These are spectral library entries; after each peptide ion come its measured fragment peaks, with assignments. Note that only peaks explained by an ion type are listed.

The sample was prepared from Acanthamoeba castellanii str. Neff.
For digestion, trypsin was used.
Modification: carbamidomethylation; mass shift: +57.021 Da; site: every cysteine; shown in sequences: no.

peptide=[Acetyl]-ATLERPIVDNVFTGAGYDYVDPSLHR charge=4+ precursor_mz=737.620
120.081	197	immonium F
136.076	121	immonium Y
175.119	65	y1
215.103	81	b2
221.128	45	int FT-CO
230.077	58	int DN
249.123	39	int FT
310.176	45	b3-H2O
312.178	57	y2
328.187	36	b3
329.146	39	int VDN
336.118	43	int GYD
512.295	37	y4
592.322	28	y5-NH3
609.346	999	y5
613.330	95	b5
710.389	64	b6
724.374	247	y6
922.536	150	b8
986.504	244	y8
1019.558	67	b9-H2O
1037.563	333	b9
1101.531	309	y9
1133.594	90	b10-H2O
1151.605	640	b10
1222.680	111	a11
1232.662	28	b11-H2O
1250.673	358	b11
1264.595	70	y10
1321.618	236	y11
1392.667	82	y12
1449.675	57	y13
1532.708	29	y14-H2O
1550.732	260	y14
1679.780	44	y15-H2O
1697.791	311	y15
1943.935	34	b18-H2O
How sure: near certain, 99%

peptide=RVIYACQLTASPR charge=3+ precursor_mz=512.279
101.071	164	immonium Q
120.081	129	b2-NH3++
133.043	334	immonium C(cam)
136.076	241	immonium Y
158.093	32	y1-NH3
173.092	46	int TA
175.119	139	y1
197.129	49	int LT-H2O
215.139	63	int LT
255.145	158	y2-NH3
272.172	72	y2
289.097	92	int CQ
359.204	174	y3
369.261	209	b3
377.714	42	y7-H2O++
430.241	388	y4
504.330	51	a4
531.289	942	y5
532.329	472	b4
575.366	147	a5
603.362	999	b5
626.362	125	y6-H2O
644.372	523	y6
735.399	109	a6
754.423	45	y7-H2O
755.405	146	y7-NH3
763.392	374	b6
772.432	198	y7
863.455	220	a7
891.451	573	b7
932.456	36	y8
How sure: near certain, 99%

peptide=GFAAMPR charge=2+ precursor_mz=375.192
112.088	18	immonium R-NH3
115.087	30	int AA-CO
120.081	870	immonium F
143.082	14	int AA
158.093	16	y1-NH3
175.119	118	y1
177.102	724	a2
191.118	22	int FA-CO
205.097	292	b2
219.112	22	int FA
255.145	184	y2-NH3
272.172	118	y2
276.134	60	b3
386.185	30	y3-NH3
403.212	131	y3
474.250	406	y4
528.264	13	y5-NH3
545.287	999	y5
How sure: near certain, 99%

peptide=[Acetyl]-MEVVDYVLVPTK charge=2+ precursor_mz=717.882
102.055	193	immonium E
129.102	70	y1-H2O
130.087	50	y1-NH3
136.075	65	immonium Y
146.063	81	a1
147.113	77	y1
169.134	45	int VP-CO
174.058	476	b1
197.129	50	int VP
201.123	60	int EV-CO
229.118	65	int EV
248.161	88	y2
303.100	694	b2
345.213	999	y3
378.167	60	int VDY
402.168	437	b3
444.280	405	y4
491.249	104	int DYVL
501.240	261	b4
616.259	177	b5
656.434	80	y6
779.321	135	b6
How sure: near certain, 99%